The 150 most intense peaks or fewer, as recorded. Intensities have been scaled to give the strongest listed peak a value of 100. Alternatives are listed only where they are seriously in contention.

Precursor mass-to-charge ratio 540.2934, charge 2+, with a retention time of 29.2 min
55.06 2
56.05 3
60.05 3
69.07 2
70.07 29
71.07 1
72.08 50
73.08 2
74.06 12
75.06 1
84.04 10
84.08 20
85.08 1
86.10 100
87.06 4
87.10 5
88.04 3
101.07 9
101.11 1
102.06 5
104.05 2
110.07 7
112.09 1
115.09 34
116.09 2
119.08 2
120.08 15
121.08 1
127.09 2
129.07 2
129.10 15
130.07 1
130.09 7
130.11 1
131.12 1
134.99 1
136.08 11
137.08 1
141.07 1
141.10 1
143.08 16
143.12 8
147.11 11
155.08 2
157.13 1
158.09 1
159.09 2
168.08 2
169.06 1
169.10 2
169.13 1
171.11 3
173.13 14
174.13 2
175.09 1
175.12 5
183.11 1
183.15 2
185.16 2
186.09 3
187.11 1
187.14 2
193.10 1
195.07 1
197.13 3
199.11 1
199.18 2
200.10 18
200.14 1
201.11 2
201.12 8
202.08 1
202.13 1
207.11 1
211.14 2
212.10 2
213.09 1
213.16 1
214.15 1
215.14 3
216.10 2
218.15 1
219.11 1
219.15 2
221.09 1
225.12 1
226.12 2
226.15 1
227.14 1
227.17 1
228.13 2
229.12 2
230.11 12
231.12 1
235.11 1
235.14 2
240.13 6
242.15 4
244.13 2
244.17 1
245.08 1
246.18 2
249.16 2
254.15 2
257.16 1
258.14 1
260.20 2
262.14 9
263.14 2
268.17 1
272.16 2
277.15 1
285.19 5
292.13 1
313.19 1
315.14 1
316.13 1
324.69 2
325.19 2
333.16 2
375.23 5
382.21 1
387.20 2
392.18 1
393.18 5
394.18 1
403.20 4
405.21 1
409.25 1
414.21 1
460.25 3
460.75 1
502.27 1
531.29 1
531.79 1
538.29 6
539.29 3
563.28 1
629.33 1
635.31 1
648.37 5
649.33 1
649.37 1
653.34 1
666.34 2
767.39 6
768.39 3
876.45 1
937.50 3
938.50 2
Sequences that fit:
  AAGLTQYLDK (99%)
Monoisotopic mass: 1078.5659 Da; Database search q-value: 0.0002; Neutral mass: 1078.572 Da
Ions assigned: 86.10 Imm-L/I, 115.09 a_2, 84.08 Imm-K-NH3, 200.10 b_3, 143.08 b_2, 129.10 y_1-H2O, 74.06 Imm-T, 147.11 y_1, 136.08 Imm-Y, 84.04 Imm-Q-NH3, 262.14 y_2, 101.07 Imm-Q, 130.09 y_1-NH3, 767.39 y_6, 538.29 y_4, 285.19 a_4, 393.18 TQY internal, 87.10 Imm-L/I isotope, 242.15 AGL internal, 937.50 y_8, 88.04 Imm-D, 768.39 y_6 isotope, 539.29 y_4 isotope, 460.25 y_8-H2O++, 666.34 y_5, 244.13 y_2-H2O, 938.50 y_8 isotope, 201.11 b_3 isotope, 116.09 a_2 isotope, 263.14 y_2 isotope, 392.18 YLD internal, 85.08 Imm-K-NH3 isotope, 101.11 Imm-K, 130.11 y_1-H2O isotope, 394.18 TQY internal isotope, 313.19 b_4, 405.21 QYL internal, 137.08 Imm-Y isotope, 460.75 y_8-H2O++ isotope

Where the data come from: Digest: trypsin. For these measurements the instrument was Q Exactive HF and fragmentation was done by HCD.